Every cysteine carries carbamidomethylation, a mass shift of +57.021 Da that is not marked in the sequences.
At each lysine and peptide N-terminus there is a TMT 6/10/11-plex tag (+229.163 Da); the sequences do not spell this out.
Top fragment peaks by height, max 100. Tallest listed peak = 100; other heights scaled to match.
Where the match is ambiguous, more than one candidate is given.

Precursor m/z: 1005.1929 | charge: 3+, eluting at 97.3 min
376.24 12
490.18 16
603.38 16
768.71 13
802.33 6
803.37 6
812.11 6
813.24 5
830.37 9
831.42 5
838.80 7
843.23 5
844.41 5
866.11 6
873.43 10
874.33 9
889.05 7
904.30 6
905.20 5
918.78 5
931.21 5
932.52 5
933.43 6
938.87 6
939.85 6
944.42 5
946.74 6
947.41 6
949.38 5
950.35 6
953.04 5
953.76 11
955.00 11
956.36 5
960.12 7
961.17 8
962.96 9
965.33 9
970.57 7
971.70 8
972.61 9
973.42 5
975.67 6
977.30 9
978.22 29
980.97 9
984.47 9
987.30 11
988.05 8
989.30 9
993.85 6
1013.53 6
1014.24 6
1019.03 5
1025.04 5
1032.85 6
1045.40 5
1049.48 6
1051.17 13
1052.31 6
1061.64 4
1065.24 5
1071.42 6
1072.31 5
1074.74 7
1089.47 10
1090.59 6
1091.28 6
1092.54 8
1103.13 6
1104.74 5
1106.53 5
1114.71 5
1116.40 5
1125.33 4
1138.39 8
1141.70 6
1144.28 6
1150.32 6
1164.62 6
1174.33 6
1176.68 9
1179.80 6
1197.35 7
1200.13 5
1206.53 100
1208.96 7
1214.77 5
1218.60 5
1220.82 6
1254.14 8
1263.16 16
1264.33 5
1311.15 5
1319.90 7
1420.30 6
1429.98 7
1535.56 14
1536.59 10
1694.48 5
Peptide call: LFAQLAGDDM(ox)EVSATELM(ox)NILNK
How sure: 90%
Also possible: none in contention
Mods: oxidation on M10 and oxidation on M18; Calculated mass: 3012.5554 Da; Precursor error: +0.5 ppm; Cleavages seen: 9 of 22; Neutral mass: 3012.557 Da
Fragment annotation: {"376.24": "y1", "603.38": "y3", "830.37": "y5", "977.30": "y6", "1106.53": "y18(2+)", "802.33": "b5", "873.43": "b6", "1045.40": "b8", "1535.56": "b12", "768.71": "b12(2+)", "962.96": "b16(2+)", "1092.54": "b18(2+)", "1206.53": "b20(2+)", "490.18": "y2 or b2", "831.42": "y5 13C", "1536.59": "b12 13C"}

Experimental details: The sample material stems from Sus scrofa domesticus. The proteins had been digested by trypsin. Spectra from Orbitrap Fusion Lumos, fragmentation method CID. Expect fragment mass errors of up to 0.5 m/z.